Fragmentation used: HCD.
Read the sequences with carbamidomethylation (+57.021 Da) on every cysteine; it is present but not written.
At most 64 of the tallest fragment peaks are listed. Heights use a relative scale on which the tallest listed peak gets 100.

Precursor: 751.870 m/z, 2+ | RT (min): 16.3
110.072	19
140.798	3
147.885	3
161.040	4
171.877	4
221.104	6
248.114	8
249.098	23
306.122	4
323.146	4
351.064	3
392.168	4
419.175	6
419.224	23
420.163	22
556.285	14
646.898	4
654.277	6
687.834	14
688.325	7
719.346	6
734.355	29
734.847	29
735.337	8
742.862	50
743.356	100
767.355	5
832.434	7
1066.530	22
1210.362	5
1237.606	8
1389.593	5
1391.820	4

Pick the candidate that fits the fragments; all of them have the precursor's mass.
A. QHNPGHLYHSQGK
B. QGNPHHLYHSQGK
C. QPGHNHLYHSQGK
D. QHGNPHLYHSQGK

D, i.e. QHGNPHLYHSQGK.

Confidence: secure, 99%
Interpreted peaks: 110.072 = imm(H) | 248.114 = b(2)-H2O | 249.098 = b(2)-NH3 | 306.122 = b(3)-NH3 | 323.146 = b(3) | 419.175 = b(4)-H2O | 419.224 = y(4) | 420.163 = b(4)-NH3 | 556.285 = y(5) | 654.277 = b(6)-NH3 | 687.834 = y(12)^2 | 719.346 = y(6) | 742.862 = parent-H2O^2 | 743.356 = parent-NH3^2 | 767.355 = b(7)-NH3 | 832.434 = y(7) | 1066.530 = y(9) | 1237.606 = y(11)